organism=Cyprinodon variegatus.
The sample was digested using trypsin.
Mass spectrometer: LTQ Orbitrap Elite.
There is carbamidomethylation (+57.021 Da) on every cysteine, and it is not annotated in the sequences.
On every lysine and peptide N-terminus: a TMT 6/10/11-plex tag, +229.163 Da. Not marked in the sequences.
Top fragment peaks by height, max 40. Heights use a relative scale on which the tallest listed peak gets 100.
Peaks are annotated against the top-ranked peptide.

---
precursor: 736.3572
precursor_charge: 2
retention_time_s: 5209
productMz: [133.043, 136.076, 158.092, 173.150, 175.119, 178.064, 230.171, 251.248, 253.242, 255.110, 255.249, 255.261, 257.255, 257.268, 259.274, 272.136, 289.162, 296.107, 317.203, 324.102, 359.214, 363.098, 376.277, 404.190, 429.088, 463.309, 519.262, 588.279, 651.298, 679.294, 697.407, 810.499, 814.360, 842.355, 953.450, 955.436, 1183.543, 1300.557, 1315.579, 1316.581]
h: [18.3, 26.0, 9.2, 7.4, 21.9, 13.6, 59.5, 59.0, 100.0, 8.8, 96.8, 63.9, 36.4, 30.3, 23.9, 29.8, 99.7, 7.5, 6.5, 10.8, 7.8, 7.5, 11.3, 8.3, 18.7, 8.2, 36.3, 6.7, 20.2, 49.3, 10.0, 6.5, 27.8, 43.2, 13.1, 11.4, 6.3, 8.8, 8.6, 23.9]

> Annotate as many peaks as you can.
ion	m/z
y1 +R	175.12
y2 +N	289.16
y3 +D	404.19
y7	953.45
b1 +S	317.20
b3 +SD	519.26
b4 +C	679.29
b5 +Y	842.36
b6 +I	955.44
b8 +LD	1183.54
y1-NH3	158.09
y2-NH3	272.14
a4	651.30
a5	814.36
internal SDC	363.10
imm. C(cam)	133.04
imm. Y	136.08
intact tag	230.17

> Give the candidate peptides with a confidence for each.
SSDCYILDNR, 99%

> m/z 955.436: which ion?
m/z 955.436 is assigned as b6, that is, the first 6 residues (SSDCYI), charge 1+.

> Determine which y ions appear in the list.
y1, y2, y3 and y7.

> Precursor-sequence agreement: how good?
Using the theoretical m/z of 736.3561, one obtains an error of +1.5 ppm.